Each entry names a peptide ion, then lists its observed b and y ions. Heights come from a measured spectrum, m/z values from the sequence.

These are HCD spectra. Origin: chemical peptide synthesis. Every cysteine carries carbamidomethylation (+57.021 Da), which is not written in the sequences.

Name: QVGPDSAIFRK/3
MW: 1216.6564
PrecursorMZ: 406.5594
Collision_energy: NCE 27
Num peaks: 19
147.1128 21 y1
225.6448 3 y3(2+)
228.1343 3 b2
282.1868 9 y4(2+)
303.2139 4 y2
317.7054 6 y5(2+)
361.2214 16 y6(2+)
418.7349 18 y7(2+)
450.2823 45 y3
467.2613 29 y8(2+)
495.7720 100 y9(2+)
497.2354 1 b5
545.3062 37 y10(2+)
563.3664 39 y4
584.2675 1 b6
634.4035 15 y5
655.3046 1 b7
721.4355 14 y6
836.4625 11 y7

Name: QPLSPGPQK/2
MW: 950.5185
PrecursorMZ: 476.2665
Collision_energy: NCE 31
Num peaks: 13
147.1128 14 y1
226.1186 6 b2
263.6528 5 y5(2+)
275.1714 1 y2
307.1689 2 y6(2+)
372.2242 15 y3
412.2372 3 y8(2+)
429.2456 15 y4
526.2984 100 y5
613.3304 28 y6
726.4145 18 y7
805.4203 2 b8
823.4672 1 y8

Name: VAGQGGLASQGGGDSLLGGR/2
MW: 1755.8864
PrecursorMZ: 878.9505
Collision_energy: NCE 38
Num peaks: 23
171.1128 33 b2
175.1190 19 y1
228.1343 24 b3
232.1404 10 y2
289.1619 43 y3
356.1928 10 b4
402.2459 25 y4
413.2143 5 b5
470.2358 3 b6
515.3300 11 y5
583.3198 3 b7
602.3621 100 y6
717.3890 5 y7
774.4105 10 y8
831.4319 20 y9
888.4534 80 y10
1016.5120 26 y11
1103.5439 82 y12
1174.5811 73 y13
1287.6652 12 y14
1344.6866 14 y15
1401.7081 28 y16
1586.7881 1 y18

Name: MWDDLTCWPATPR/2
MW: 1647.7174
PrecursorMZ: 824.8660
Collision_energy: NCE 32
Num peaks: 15
175.1190 13 y1
272.1717 22 y2
318.1271 16 b2
373.2194 11 y3
433.1540 7 b3
541.3093 100 y5
548.1810 13 b4
661.2650 5 b5
727.3886 35 y6
887.4193 36 y7
988.4669 45 y8
1101.5510 20 y9
1216.5779 20 y10
1331.6049 50 y11
1517.6842 5 y12

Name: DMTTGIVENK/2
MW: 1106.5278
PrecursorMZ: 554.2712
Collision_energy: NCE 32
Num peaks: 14
147.1128 8 y1
247.0747 65 b2
261.1557 47 y2
348.1224 16 b3
380.7136 4 y7(2+)
390.1983 34 y3
431.2375 3 y8(2+)
489.2667 47 y4
506.1915 3 b5
602.3508 15 y5
619.2756 2 b6
659.3723 85 y6
760.4199 77 y7
861.4677 100 y8

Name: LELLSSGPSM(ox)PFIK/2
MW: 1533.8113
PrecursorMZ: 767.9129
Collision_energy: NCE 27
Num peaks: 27
147.1128 10 y1
243.1339 97 b2
260.1969 4 y2
356.2180 100 b3
418.2227 3 y7(2+)
446.7335 3 y8(2+)
469.3021 13 b4
490.2495 4 y9(2+)
504.3181 34 y4
533.7655 6 y10(2+)
556.3341 10 b5
590.3076 11 y11(2+)
643.3661 4 b6
646.8496 17 y12(2+)
651.3535 4 y5
700.3876 3 b7
711.3708 5 y13(2+)
738.3855 2 y6
835.4382 34 y7
892.4597 57 y8
979.4918 69 y9
1066.5238 98 y10
1179.6078 27 y11
1275.6289 2 b12
1292.6919 10 y12
1388.7130 2 b13
1421.7345 1 y13

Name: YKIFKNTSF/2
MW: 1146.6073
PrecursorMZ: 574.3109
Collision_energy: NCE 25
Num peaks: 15
166.0863 31 y1
253.1183 14 y2
292.1656 56 b2
405.2496 19 b3
468.2089 3 y4
491.7715 21 b8(2+)
492.7793 25 y8(2+)
552.3181 10 b4
596.3038 12 y5
743.3723 44 y6
794.4559 3 b6
856.4564 100 y7
895.5036 6 b7
982.5356 8 b8
984.5513 3 y8

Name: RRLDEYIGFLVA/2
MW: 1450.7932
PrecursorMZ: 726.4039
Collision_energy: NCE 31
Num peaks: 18
189.1234 11 y2
302.2074 2 y3
313.2095 3 b2
417.2169 3 b6(2+)
426.2935 2 b3
473.7589 9 b7(2+)
502.2696 16 b8(2+)
541.3205 28 b4
575.8038 61 b9(2+)
632.3458 100 b10(2+)
670.3631 3 b5
681.8801 60 b11(2+)
833.4265 1 b6
911.4873 2 y8
946.5105 2 b7
1003.5320 2 b8
1150.6003 5 b9
1263.6844 4 b10

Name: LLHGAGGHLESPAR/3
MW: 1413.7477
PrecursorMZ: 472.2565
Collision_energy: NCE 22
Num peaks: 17
227.1754 9 b2
336.6874 6 y6(2+)
343.2088 3 y3
364.2343 29 b3
372.2010 32 b8(2+)
428.7430 18 b9(2+)
430.2408 15 y4
462.2383 6 y9(2+)
493.2643 15 b10(2+)
497.7569 9 y10(2+)
526.2676 100 y11(2+)
536.7803 3 b11(2+)
559.2834 26 y5
594.7971 88 y12(2+)
651.3391 3 y13(2+)
672.3675 18 y6
743.3947 6 b8

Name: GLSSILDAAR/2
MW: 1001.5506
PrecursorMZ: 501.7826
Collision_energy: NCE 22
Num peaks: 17
171.1128 32 b2
175.1190 3 y1
246.1561 4 y2
258.1448 16 b3
317.1932 8 y3
329.6978 4 y6(2+)
345.1768 7 b4
373.2138 1 y7(2+)
416.7298 25 y8(2+)
432.2201 36 y4
458.2609 15 b5
473.2718 1 y9(2+)
545.3042 100 y5
571.3450 5 b6
658.3882 26 y6
745.4203 30 y7
832.4523 67 y8